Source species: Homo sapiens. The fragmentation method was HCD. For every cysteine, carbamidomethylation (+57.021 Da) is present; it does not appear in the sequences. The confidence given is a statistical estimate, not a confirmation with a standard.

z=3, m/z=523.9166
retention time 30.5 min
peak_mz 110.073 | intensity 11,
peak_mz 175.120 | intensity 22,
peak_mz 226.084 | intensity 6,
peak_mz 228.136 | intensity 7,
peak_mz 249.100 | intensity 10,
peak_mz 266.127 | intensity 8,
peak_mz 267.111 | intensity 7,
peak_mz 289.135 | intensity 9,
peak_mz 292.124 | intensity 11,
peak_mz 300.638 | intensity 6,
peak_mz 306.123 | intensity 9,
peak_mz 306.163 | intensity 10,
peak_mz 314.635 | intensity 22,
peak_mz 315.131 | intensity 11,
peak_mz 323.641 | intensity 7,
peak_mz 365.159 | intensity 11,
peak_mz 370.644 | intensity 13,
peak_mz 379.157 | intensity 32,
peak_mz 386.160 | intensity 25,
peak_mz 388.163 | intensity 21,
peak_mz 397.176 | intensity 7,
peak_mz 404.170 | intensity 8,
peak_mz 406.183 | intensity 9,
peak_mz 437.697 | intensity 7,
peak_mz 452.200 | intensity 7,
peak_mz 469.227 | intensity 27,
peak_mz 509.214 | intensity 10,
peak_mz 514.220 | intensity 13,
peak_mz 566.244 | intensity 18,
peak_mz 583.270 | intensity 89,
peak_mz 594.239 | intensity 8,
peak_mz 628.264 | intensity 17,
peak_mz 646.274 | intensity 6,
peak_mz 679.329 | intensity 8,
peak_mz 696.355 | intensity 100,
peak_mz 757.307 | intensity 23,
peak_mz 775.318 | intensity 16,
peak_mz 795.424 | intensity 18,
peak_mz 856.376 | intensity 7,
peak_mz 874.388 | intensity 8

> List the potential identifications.
EHHQNEVINYMR [almost certain, 99%]

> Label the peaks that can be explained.
y5 at 696.36, y4 at 583.27, b6-H2O^2+ at 379.16, y3 at 469.23, b3-H2O at 386.16, b6-H2O at 757.31, b5-H2O^2+ at 314.64, y1 at 175.12, b6^2+ at 388.16, y6 at 795.42, y4-NH3 at 566.24, b5-H2O at 628.26, b6 at 775.32, b4-H2O at 514.22, imm. H at 110.07, b5-NH3^2+ at 315.13, b2-H2O at 249.10, y2 at 306.16, HQNE internal at 509.21, y2-NH3 at 289.14, b3 at 404.17, HQ internal at 266.13, b7 at 874.39, y5-NH3 at 679.33, b2 at 267.11, IN internal at 228.14, b7-H2O at 856.38, b5^2+ at 323.64, y3-NH3 at 452.20, b7^2+ at 437.70, b5 at 646.27

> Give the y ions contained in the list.
y1, y2, y3, y4, y5 and y6.

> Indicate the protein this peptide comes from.
Leucine zipper transcription factor-like protein 1 (LZTFL1, Q9NQ48), residues 8 to 19.

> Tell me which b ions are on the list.
b2, b3, b5, b6 and b7.

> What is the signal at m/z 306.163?
At m/z 306.163 the ion is y2, which denotes the last 2 residues (MR), charge 1+.